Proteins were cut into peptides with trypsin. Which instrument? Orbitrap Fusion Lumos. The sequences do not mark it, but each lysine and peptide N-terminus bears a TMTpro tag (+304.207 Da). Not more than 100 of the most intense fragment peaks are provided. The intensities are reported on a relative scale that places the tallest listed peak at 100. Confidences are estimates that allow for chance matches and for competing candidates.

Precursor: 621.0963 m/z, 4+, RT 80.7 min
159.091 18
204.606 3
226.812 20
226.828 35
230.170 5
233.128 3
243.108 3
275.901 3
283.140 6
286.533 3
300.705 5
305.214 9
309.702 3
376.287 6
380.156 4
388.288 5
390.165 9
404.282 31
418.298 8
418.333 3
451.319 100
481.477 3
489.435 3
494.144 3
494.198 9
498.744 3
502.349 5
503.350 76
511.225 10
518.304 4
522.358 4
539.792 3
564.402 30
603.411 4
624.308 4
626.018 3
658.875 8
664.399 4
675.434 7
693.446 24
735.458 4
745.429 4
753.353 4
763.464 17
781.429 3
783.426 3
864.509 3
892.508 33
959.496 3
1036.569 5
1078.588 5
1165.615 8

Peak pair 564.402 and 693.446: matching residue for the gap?
Gap: 129.044 | Match: glutamate (E) | Residue mass: 129.043

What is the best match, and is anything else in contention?
VVPYEWSPGQGGNIEIK, 0.99

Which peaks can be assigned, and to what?
159.091 = imm(W), 243.108 = int(GQG), 283.140 = int(PGQ), 305.214 = intact tag, 376.287 = a1, 390.165 = int(PYE), 404.282 = b1, 451.319 = y1, 503.350 = b2, 511.225 = int(PGQGGN), 564.402 = y2, 658.875 = y10++, 675.434 = y3-H2O, 693.446 = y3, 763.464 = b4, 864.509 = a5, 892.508 = b5, 1078.588 = b6, 1165.615 = b7